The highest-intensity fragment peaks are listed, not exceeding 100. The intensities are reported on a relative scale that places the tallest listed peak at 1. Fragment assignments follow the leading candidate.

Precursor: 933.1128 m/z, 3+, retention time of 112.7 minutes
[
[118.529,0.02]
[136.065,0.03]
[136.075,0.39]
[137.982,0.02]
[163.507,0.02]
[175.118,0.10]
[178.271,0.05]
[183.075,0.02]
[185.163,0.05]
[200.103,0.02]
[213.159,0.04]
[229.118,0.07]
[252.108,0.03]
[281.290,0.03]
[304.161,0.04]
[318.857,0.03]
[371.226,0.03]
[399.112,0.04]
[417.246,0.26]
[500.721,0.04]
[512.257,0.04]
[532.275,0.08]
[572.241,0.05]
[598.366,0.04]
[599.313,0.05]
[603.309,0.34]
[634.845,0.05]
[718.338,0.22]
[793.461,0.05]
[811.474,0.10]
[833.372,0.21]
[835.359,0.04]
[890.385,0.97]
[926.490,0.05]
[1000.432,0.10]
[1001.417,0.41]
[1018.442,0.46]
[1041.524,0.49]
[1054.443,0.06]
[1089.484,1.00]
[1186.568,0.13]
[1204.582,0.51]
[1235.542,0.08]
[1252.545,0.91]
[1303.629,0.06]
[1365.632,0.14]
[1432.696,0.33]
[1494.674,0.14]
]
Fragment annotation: imm(Y) = 136.08, y1 = 175.12, a2 = 185.16, internal AQ = 200.10, b2 = 213.16, internal VE = 229.12, y2 = 304.16, b4 = 371.23, y3 = 417.25, y9-H2O²⁺ = 500.72, y4 = 532.28, b6 = 598.37, y5 = 603.31, y6 = 718.34, b8-H2O = 793.46, b8 = 811.47, y7 = 833.37, y8 = 890.39, b9 = 926.49, y9-H2O = 1000.43, y9-NH3 = 1001.42, y9 = 1018.44, b10 = 1041.52, y10 = 1089.48, b11-H2O = 1186.57, b11 = 1204.58, y11 = 1252.55, y12 = 1365.63, b13 = 1432.70, y13 = 1494.67
Peptide call: IVGTVQNVDDYVEIYAQGDDADIER [0.99]
Explained intensity: 91%; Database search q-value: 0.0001; Protein match: Acylphosphatase (acyP, Q99U83); Neutral mass: 2796.317 Da; Cleavage: one end was not made by the enzyme

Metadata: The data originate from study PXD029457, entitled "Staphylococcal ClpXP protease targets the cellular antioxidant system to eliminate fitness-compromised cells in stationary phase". Source species: Staphylococcus aureus. The study asks how Staphylococcus aureus maintains population fitness in stationary phase after growth with excess glucose, proposing that acetate-induced protein damage triggers ClpXP-dependent cell death by degrading antioxidant capacity. Proteomes of a clpP mutant and wild type were compared in stationary phase, with three biological replicates per group. Proteolysis: trypsin. For these measurements the instrument was Orbitrap Fusion Lumos.